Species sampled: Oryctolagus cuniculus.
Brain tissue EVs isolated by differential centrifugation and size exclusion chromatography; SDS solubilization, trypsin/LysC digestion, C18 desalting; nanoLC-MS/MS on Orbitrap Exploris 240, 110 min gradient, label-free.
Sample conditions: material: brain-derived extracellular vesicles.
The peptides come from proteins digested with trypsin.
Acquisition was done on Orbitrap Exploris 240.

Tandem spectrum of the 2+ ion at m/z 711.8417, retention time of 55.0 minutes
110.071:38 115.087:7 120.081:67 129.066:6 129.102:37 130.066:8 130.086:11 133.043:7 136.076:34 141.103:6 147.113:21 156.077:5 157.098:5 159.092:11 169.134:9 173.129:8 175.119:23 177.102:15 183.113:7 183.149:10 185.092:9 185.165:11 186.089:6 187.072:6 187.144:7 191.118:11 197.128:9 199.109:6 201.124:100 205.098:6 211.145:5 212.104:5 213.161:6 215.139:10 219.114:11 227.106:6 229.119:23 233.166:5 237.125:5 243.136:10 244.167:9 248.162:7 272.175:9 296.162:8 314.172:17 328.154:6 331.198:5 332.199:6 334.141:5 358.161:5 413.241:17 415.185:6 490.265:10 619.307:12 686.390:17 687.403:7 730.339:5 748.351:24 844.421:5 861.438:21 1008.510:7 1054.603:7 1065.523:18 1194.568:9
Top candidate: DIEGFLEENQTK
Reliability: 0.99
PTMs: none | Theoretical neutral mass: 1421.6674 Da | Intensity explained: 52% | Bonds covered: 9 of 11 | Protein: Actin cross-linking family 7 (MACF1, A0A5F9DUI0) | Protein positions: 3701-3712 | Precursor neutral mass: 1421.669 Da | Order not shown by the fragments: D1-I2, N9-Q10
Interpreted peaks: 120.081 immonium F | 129.102 y1-18 | 130.086 y1-17 | 147.113 y1 | 177.102 int GF-28 | 187.072 int EG | 201.124 a2 | 205.098 int GF | 215.139 int IE-28 | 229.119 b2 | 243.136 int IE | 248.162 y2 | 334.141 int EGF | 358.161 b3 | 415.185 b4 | 490.265 y4 | 619.307 y5 | 730.339 y6-18 | 748.351 y6 | 861.438 y7 | 1008.510 y8 | 1065.523 y9 | 1194.568 y10